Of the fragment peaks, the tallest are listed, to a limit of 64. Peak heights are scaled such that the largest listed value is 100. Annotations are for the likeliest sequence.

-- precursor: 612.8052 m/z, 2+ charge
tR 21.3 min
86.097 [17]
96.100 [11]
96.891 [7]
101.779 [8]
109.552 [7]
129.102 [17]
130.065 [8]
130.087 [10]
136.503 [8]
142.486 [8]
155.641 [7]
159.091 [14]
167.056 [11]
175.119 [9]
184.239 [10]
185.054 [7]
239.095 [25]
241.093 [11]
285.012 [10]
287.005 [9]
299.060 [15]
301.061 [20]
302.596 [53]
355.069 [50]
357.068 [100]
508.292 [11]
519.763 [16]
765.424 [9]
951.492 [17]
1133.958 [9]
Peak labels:
175.119 → y1
508.292 → y4
765.424 → y6
951.492 → y8
519.763 → y9^2
159.091 → imm(W)
Proposed peptide: WSADEKYVAR (0.90)
Modifications: none
Elemental formula: C55H81N15O17
Intensity explained: 15%
Bonds covered: 5 of 9
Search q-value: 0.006

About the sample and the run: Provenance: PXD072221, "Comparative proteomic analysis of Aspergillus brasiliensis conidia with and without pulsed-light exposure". Sample species: Aspergillus brasiliensis CBS 101740. The sample was digested using trypsin. Run on Q Exactive HF.